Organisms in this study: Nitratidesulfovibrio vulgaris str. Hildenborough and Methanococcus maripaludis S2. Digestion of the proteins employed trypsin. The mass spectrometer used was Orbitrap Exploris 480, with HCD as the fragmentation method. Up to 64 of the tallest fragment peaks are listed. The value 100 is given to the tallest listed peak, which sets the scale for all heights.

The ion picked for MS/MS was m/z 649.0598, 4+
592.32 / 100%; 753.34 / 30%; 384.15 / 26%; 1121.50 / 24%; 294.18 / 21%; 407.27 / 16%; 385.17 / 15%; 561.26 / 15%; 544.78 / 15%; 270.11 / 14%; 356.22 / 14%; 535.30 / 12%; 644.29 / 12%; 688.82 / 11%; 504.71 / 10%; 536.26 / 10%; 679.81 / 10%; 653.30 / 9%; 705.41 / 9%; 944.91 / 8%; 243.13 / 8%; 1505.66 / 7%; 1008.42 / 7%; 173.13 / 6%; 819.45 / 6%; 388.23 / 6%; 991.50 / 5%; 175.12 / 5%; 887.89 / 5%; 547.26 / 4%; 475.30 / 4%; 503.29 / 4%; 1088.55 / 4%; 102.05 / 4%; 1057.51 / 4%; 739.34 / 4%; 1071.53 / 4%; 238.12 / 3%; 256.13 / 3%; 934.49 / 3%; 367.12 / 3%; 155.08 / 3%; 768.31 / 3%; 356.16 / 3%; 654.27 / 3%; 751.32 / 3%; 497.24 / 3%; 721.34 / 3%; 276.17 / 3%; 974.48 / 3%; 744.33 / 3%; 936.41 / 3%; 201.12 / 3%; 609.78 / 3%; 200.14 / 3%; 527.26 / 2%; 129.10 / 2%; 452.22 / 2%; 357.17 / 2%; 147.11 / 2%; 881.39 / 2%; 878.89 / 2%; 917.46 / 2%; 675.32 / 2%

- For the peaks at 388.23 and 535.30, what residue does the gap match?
  Difference 147.07, in line with phenylalanine (F) (residue mass 147.07).

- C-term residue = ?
  R = arginine.

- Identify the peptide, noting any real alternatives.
  TVEM(ox)HHEQLPSAEPGDNIGFNVR
Reliability: 99%
Other possibilities: none

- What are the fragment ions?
  102.05 immonium E, 155.08 internal PG, 173.13 a2, 175.12 y1, 201.12 b2, 238.12 internal PSA-H2O, 256.13 internal PSA, 270.11 internal PGD, 384.15 internal PGDN, 385.17 internal PSAE, 388.23 y3, 497.24 internal PGDNI, 504.71 b8 2+, 535.30 y4, 536.26 y10-NH3 2+, 544.78 y10 2+, 561.26 b9 2+, 592.32 y5, 609.78 b10 2+, 644.29 b11-H2O 2+, 653.30 b11 2+, 679.81 b12-H2O 2+, 688.82 b12 2+, 705.41 y6, 744.33 b13-H2O 2+, 751.32 b6, 753.34 b13 2+, 819.45 y7, 878.89 b16-H2O 2+, 887.89 b16 2+, 917.46 y8-NH3, 936.41 b17-NH3 2+, 944.91 b17 2+, 974.48 y9-NH3, 991.50 y9, 1008.42 b8, 1057.51 b9-CH4SO, 1071.53 y10-NH3, 1088.55 y10, 1121.50 b9, 1505.66 b13